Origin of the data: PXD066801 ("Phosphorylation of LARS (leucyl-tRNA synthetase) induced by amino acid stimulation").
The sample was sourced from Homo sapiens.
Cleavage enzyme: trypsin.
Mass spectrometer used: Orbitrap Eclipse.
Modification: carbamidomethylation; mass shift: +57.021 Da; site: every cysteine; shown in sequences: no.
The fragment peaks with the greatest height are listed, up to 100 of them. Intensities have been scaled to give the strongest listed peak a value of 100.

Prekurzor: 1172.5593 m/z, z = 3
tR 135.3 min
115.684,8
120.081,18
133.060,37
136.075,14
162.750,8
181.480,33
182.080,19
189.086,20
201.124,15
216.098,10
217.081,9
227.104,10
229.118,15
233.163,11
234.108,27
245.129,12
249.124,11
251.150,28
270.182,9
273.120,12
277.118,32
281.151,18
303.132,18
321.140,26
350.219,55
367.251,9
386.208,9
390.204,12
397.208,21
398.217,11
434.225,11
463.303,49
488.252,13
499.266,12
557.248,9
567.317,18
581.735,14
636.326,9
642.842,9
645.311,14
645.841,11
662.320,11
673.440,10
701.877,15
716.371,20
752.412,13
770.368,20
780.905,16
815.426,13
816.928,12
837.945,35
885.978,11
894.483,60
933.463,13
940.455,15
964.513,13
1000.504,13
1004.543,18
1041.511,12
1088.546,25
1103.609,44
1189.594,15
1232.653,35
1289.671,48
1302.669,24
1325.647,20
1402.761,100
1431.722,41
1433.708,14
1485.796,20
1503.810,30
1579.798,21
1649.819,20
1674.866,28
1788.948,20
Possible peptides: {"FHLTPLSYETLEFASGFASEQCPEGIVAISTN": "90%"}
Mods: only the fixed ones; Theoretical neutral mass: 3514.6603 Da; Backbone bonds with an ion: 11 of 31; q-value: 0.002; Specificity: one end was not made by the enzyme; Order taken from the database: F1-L3, P5-E9, F13-A14, S15-A28
Matched peaks: 1431.722 b12 | 133.060 y1 | 234.108 y2 | 321.140 y3 | 1088.546 b9 | 1302.669 b11 | 397.208 int PEGI | 1649.819 b14 | 716.371 b12^2+ | 120.081 imm F | 303.132 y3-18 | 567.317 int PEGIVA | 1189.594 b10 | 136.075 imm Y | 390.204 int LEF | 499.266 b4 | 398.217 b3 | 434.225 y4 | 216.098 y2-18 | 270.182 int GIV | 642.842 b11-18^2+ | 217.081 y2-17